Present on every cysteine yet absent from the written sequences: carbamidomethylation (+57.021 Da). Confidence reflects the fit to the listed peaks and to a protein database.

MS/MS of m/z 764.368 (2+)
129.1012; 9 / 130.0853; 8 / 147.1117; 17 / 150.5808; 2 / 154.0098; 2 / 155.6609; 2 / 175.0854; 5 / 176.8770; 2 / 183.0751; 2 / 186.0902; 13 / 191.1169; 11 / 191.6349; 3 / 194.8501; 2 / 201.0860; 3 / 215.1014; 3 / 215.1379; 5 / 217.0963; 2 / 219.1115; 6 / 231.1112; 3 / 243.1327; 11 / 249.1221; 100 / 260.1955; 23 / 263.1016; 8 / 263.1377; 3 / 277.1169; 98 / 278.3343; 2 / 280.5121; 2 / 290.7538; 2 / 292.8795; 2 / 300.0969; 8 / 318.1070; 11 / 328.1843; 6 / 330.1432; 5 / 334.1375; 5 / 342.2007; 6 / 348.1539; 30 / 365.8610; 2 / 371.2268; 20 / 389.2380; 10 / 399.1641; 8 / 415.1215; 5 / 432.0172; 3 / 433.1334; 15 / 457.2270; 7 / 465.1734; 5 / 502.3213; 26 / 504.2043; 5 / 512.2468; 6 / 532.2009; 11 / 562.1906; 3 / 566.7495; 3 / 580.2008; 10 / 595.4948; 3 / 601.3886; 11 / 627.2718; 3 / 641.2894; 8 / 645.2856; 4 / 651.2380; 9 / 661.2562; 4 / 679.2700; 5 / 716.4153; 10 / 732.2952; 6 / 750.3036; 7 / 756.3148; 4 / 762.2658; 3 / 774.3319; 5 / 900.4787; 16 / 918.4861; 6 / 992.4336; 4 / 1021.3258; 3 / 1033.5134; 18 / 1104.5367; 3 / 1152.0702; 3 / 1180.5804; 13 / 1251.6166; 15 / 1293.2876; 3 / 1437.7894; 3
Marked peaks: y1-H2O = 129.1012; y1-NH3 = 130.0853; y1 = 147.1117; int(EA-H2O) = 183.0751; int(AF-CO) = 191.1169; int(EA) = 201.0860; int(DV) = 215.1014; int(LE-CO) = 215.1379; int(AF) = 219.1115; int(LE) = 243.1327; a2 = 249.1221; y2 = 260.1955; int(FD) = 263.1016; b2 = 277.1169; int(DW(+15.99)) = 318.1070; int(DVL) = 328.1843; b3-H2O = 330.1432; int(AFD) = 334.1375; int(VLE) = 342.2007; b3 = 348.1539; y3-H2O = 371.2268; y3 = 389.2380; int(DW(+15.99)D) = 433.1334; int(DVLE) = 457.2270; int(FDW(+15.99)) = 465.1734; y4 = 502.3213; int(DW(+15.99)DV) = 532.2009; int(FDW(+15.99)D) = 580.2008; y5 = 601.3886; y6 = 716.4153; y7-H2O = 900.4787; y7 = 918.4861; y8 = 1033.5134; y9 = 1180.5804; y10 = 1251.6166
Best match: FEAFDW(+15.99)DVLEIK [very likely, 90%]
Modifications: oxidation on W6
Chemical formula: C73H102N14O22
Calculated monoisotopic mass: 1526.7293 Da
Bond coverage: 10 of 11
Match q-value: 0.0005
Protein's organism: Flavobacterium johnsoniae
Neutral mass: 1526.721 Da

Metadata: The sample was prepared from Flavobacterium johnsoniae UW101. Sample details: strain: UW101; material: soluble fraction; extract: SDS-PAGE gel bands, trypsin digest. Proteins were proteolysed with trypsin. MS instrument: Orbitrap Fusion Lumos.